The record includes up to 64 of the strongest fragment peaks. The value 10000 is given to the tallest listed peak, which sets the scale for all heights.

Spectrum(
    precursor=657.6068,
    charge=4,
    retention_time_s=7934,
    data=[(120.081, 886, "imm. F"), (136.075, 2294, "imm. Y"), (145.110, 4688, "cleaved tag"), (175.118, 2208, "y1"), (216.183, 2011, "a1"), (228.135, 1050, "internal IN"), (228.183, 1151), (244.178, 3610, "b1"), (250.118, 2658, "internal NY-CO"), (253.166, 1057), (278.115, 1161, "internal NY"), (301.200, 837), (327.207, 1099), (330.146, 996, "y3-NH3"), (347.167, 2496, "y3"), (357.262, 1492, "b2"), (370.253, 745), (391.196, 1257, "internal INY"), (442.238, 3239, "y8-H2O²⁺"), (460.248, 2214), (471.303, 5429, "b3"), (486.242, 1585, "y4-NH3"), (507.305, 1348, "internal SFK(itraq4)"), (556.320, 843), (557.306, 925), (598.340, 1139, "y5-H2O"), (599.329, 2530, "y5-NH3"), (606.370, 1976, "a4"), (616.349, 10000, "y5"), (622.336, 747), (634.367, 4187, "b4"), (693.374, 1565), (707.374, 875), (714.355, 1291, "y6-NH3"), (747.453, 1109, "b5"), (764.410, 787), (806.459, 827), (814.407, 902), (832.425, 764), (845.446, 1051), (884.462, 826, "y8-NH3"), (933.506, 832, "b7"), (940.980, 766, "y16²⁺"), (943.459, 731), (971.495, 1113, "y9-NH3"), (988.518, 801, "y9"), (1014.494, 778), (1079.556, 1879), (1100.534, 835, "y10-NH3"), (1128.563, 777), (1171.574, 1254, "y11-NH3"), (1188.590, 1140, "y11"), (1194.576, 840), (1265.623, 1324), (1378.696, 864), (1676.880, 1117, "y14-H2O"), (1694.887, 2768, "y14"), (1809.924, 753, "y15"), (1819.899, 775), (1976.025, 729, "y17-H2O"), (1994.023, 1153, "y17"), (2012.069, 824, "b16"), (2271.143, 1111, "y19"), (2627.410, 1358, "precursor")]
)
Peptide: (itraq4)-VINYLADSFK(itraq4)AESGIDLRGDR
Confidence: 99%
Other possibilities: none close
Mods: an iTRAQ 4-plex tag on the N-terminus and an iTRAQ 4-plex tag on K10; Elemental formula: C110[13C]6H187N31[15N]2O36; Calculated monoisotopic mass: 2626.3958 Da; Share of listed intensity explained: 76%; Precursor neutral mass: 2626.398 Da; Residues the ladder does not order: S8-K10, A11-E12, S13-D16, L17-R18, G19-D20

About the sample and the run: Species: Acidithiobacillus ferrooxidans ATCC 53993. Sample details: strain: ATCC 53993; material: cells; itraq mix: control (114), adapted to 100 mM CdSO4 (115), 60 min shock in 75 mM CdSO4 (116). Protease used: trypsin. Data acquired on TripleTOF 5600.